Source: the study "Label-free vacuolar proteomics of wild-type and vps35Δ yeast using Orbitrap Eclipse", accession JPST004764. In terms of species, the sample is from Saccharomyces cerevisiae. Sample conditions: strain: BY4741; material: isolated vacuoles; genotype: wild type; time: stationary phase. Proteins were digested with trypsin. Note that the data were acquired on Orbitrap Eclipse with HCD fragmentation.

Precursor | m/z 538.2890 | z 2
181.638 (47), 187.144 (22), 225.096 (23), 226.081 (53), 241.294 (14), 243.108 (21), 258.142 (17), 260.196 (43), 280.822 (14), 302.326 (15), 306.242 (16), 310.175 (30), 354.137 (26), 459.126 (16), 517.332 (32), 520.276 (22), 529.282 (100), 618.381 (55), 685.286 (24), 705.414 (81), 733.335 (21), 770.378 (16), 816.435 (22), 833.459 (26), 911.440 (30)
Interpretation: QNQSTSGILK
Assignment confidence: very strong, 99%
Mods: none
Chemical formula: C44H78N14O17
Mass error: -3.2 ppm
Intensity explained: 63%
Protein: ER-derived vesicles protein ERV29 (ERV29, P53337)
Organism: Saccharomyces cerevisiae
Peptide ends: one end was not made by the enzyme
Residues whose order the peaks leave open: Q1-N2, S6-I8, L9-K10
Fragment annotation:
225.096,b2-H2O+
226.081,b2-NH3+
243.108,b2+
258.142,int. SGI
260.196,y2+
354.137,b3-NH3+
517.332,y5+
529.282,precursor-H2O++
618.381,y6+
685.286,b7-H2O+
705.414,y7+
816.435,y8-NH3+